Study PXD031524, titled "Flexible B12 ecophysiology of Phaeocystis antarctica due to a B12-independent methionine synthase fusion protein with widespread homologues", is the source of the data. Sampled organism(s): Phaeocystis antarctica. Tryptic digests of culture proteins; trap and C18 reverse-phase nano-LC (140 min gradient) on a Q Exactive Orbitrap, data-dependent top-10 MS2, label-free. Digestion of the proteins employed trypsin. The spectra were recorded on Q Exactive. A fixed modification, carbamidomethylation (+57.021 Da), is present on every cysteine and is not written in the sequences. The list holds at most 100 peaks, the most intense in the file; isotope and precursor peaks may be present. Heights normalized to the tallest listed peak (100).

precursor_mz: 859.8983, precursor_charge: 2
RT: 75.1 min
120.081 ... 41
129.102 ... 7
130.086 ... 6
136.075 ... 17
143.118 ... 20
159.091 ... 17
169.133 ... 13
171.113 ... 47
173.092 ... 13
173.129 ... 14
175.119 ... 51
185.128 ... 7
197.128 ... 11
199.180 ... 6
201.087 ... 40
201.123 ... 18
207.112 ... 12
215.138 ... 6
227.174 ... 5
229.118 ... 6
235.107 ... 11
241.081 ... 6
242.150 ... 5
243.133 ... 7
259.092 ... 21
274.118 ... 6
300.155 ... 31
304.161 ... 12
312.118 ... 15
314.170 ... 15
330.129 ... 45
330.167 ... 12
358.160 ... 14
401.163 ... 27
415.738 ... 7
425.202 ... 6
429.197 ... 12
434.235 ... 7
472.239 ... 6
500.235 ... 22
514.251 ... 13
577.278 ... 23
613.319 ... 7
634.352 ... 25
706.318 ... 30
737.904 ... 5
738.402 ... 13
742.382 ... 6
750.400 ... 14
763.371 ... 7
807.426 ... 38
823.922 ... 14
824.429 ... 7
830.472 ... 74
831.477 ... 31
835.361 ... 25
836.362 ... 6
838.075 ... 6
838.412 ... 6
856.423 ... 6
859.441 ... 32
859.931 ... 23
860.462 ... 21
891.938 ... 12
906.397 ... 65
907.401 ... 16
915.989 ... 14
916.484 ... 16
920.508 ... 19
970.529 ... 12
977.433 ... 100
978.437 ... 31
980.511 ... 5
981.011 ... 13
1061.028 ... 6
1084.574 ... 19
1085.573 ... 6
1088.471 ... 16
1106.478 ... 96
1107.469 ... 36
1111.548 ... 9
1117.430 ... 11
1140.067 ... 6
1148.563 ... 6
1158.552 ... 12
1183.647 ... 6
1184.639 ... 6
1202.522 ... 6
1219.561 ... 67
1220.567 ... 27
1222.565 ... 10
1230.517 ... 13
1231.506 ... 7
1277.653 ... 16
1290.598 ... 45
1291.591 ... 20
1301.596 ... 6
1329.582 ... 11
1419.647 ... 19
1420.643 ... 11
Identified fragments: 175.119 [y1]; 304.161 [y2]; 577.278 [y4]; 706.318 [y5]; 835.361 [y6]; 906.397 [y7]; 977.433 [y8]; 1106.478 [y9]; 1219.561 [y10]; 1290.598 [y11]; 1419.647 [y12]; 171.113 [b2]; 300.155 [b3]; 429.197 [b4]; 500.235 [b5]; 613.319 [b6]; 1088.471 [y9-H2O]; 143.118 [a2]; 472.239 [a5]; 173.092 [int. AE-CO]; 185.128 [int. AL]; 201.087 [int. AE]; 215.138 [int. LE-CO]; 241.081 [int. EE-H2O]; 243.133 [int. LE]; 259.092 [int. EE]; 312.118 [int. AEE-H2O]; 314.170 [int. EAL]; 330.129 [int. AEE]; 836.362 [y6 iso1]; 907.401 [y7 iso1]; 978.437 [y8 iso1]; 1220.567 [y10 iso1]; 1291.591 [y11 iso1]; 1420.643 [y12 iso1]
Plausible peptides:
1. VAEEALEAAEECLER (99%)
Modified residues: only the fixed ones
Calculated monoisotopic mass: 1717.7829 Da
Precursor mass error: -0.5 ppm
Bonds covered: 12 of 14
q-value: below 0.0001
From protein: EF-hand domain-containing protein (PANT1444_LOCUS5091, A0A7S0E816)
Protein's organism: Phaeocystis antarctica
Precursor neutral mass: 1717.782 Da
Order not fixed by the main ion series: V1-A2, C12-L13